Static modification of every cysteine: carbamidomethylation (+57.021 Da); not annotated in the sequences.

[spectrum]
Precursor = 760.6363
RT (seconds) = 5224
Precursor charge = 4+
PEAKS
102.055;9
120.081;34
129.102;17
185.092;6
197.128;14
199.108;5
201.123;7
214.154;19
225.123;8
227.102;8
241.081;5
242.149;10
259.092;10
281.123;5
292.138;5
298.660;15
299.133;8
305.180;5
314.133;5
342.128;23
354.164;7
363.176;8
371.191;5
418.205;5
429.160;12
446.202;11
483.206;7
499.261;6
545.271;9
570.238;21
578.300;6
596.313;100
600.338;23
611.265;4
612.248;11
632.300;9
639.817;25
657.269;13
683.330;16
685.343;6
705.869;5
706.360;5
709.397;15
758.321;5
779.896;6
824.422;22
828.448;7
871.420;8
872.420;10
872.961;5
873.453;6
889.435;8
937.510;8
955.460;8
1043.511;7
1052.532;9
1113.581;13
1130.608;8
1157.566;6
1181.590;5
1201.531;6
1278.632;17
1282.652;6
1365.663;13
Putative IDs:
* QLEEEFLKIPSNFVSPEDLDIPGHASK: 99%
Molecular formula: C137H211N33O45
Precursor mass error: -2.5 ppm
Share of listed intensity explained: 85%
Bond coverage: 14 of 26
Protein match: Tyrosine-protein phosphatase non-receptor type 7 (PTPN7, P35236)
Order not shown by the fragments: Q1-L2, E4-L7, K8-I9, P10-V14, G23-H24, A25-K27
Matched peaks: [(102.055, "E immonium"), (120.081, "F immonium"), (129.102, "y1-H2O"), (185.092, "internal-PS"), (199.108, "internal-PE-CO"), (214.154, "a2"), (225.123, "b2-NH3"), (227.102, "internal-PE"), (241.081, "internal-EE-H2O"), (242.149, "b2"), (259.092, "internal-EE"), (281.123, "internal-PSN-H2O"), (292.138, "internal-PGH"), (298.660, "y6²⁺"), (299.133, "internal-PSN"), (305.180, "y3"), (314.133, "internal-SPE"), (342.128, "internal-PED"), (354.164, "b3-NH3"), (363.176, "internal-PGHA"), (371.191, "b3"), (429.160, "internal-SPED"), (446.202, "internal-PSNF"), (483.206, "b4-NH3"), (499.261, "y5"), (545.271, "internal-PSNFV"), (570.238, "internal-PEDLD"), (578.300, "y6-H2O"), (596.313, "y6"), (611.265, "b5-H2O"), (612.248, "b5-NH3"), (632.300, "internal-PSNFVS"), (639.817, "y12²⁺"), (683.330, "y13²⁺"), (705.869, "b12-H2O²⁺"), (706.360, "b12-NH3²⁺"), (709.397, "y7"), (779.896, "b13-NH3²⁺"), (824.422, "y8"), (871.420, "b7-H2O"), (889.435, "b7"), (937.510, "y9"), (955.460, "y18²⁺"), (1043.511, "b18-NH3²⁺"), (1052.532, "y10"), (1113.581, "b9-NH3"), (1130.608, "b9"), (1157.566, "b20-NH3²⁺"), (1181.590, "y11"), (1278.632, "y12"), (1365.663, "y13")]

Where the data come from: The sample material stems from Homo sapiens. Conditions of this sample: extract: whole proteome; method: triplex SILAC (light/medium/heavy), basic reversed-phase fractionation, Q Exactive; silac mix: light lenalidomide 1 uM, medium lenalidomide 10 uM, heavy DMSO; fraction: 13. Digestion was done with trypsin. Fragmentation was carried out by HCD.